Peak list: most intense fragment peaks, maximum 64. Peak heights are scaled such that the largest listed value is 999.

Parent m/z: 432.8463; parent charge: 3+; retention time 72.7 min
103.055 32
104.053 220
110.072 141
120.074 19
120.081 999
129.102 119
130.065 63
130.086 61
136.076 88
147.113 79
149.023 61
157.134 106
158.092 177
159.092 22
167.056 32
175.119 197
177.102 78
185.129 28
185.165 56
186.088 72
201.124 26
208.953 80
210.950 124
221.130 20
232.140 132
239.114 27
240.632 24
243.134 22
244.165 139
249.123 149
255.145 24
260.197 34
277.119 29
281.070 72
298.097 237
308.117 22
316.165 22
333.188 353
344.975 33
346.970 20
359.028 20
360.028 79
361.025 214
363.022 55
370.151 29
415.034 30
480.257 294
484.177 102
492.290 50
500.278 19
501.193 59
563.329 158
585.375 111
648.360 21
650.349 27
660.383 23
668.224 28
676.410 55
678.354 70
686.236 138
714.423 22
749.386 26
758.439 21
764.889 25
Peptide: C[Carbamidomethyl]HWSDMFTGR
ID confidence: 0.99
Mods: carbamidomethylation on C1; Theoretical neutral mass: 1295.5176 Da; Mass error: -0.4 ppm; Cleavages seen: 7 of 9; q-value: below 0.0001; Source protein: Ran GTPase-activating protein 1 (Rangap1, P46061); Precursor neutral mass: 1295.517 Da
Ion assignments: 104.053 [immonium M] | 110.072 [immonium H] | 120.081 [immonium F] | 158.092 [y1-NH3] | 159.092 [immonium W] | 175.119 [y1] | 221.130 [int. FT-CO] | 232.140 [y2] | 240.632 [y4^2] | 249.123 [int. FT] | 298.097 [b2] | 316.165 [y3-NH3] | 333.188 [y3] | 480.257 [y4] | 484.177 [b3] | 668.224 [b5-H2O] | 686.236 [b5]

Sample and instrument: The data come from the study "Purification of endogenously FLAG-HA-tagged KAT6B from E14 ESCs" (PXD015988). The sample was taken from Mus musculus. Proteins were subjected to digestion with trypsin. Recorded with HCD fragmentation (instrument: Orbitrap Fusion Lumos).